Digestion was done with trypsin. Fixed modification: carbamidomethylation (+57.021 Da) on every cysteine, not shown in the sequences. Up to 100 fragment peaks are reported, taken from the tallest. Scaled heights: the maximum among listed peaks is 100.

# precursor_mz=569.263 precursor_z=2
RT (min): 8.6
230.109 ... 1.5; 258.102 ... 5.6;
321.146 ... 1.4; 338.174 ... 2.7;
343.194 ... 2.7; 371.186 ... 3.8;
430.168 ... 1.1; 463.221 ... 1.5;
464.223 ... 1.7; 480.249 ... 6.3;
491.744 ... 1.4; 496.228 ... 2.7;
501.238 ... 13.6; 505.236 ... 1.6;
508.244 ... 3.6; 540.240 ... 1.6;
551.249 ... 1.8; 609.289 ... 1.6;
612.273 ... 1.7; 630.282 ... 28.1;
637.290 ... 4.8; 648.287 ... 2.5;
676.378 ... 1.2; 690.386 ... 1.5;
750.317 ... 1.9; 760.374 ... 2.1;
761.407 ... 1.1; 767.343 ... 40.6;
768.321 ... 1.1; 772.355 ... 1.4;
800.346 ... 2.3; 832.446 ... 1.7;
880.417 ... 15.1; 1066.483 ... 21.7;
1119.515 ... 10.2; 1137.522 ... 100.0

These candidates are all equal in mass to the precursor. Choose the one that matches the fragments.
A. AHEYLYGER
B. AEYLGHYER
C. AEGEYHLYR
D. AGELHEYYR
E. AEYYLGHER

Option D: AGELHEYYR. Matched b and y fragment ions: 1 for A, 1 for B, 3 for C, 10 for D and 1 for E.

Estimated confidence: 0.99
Assigned peaks:
m/z 230.109: a3
m/z 258.102: b3
m/z 321.146: y2-NH3
m/z 338.174: y2
m/z 343.194: a4
m/z 371.186: b4
m/z 430.168: internal HEY
m/z 480.249: a5
m/z 496.228: y7-H2O^2
m/z 501.238: y3
m/z 505.236: y7^2
m/z 508.244: b5
m/z 609.289: a6
m/z 612.273: y4-H2O
m/z 630.282: y4
m/z 637.290: b6
m/z 750.317: y5-NH3
m/z 767.343: y5
m/z 772.355: a7
m/z 800.346: b7
m/z 880.417: y6
m/z 1066.483: y8
m/z 1137.522: precursor